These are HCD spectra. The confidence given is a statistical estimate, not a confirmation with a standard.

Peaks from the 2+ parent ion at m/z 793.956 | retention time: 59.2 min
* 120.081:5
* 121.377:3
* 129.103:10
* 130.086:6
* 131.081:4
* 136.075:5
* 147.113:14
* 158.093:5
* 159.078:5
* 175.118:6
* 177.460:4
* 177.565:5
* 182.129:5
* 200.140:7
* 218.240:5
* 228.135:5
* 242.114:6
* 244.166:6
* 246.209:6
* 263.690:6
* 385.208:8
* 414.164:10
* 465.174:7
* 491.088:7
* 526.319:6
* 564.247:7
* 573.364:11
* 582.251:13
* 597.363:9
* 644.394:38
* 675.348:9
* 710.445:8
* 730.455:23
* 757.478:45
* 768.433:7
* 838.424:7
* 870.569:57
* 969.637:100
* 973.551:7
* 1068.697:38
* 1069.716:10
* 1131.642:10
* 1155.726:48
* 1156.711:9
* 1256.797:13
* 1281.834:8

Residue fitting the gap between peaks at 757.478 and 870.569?
Between the peaks lies a gap of 113.091, matching leucine or isoleucine (L/I), for which the residue mass is 113.084.

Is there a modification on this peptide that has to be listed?
The answer is no.

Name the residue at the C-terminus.
Lysine, written K.

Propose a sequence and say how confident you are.
#1 GDGTTSVVIIAAELLK (almost certain)

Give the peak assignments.
- y(1)-H2O, 129.10
- y(1)-NH3, 130.09
- int GT-CO, 131.08
- y(1), 147.11
- int GT, 159.08
- int IAAE, 385.21
- b(5)-H2O, 414.16
- y(5), 573.36
- y(6), 644.39
- y(7), 757.48
- y(8), 870.57
- y(9), 969.64
- y(10), 1068.70
- y(11), 1155.73
- y(12), 1256.80

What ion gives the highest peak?
m/z 969.637: y(9), the last 9 residues (VIIAAELLK), charge 1+.

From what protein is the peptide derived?
T-complex protein 1 subunit alpha (TCP1, P17987), residues 87 to 102.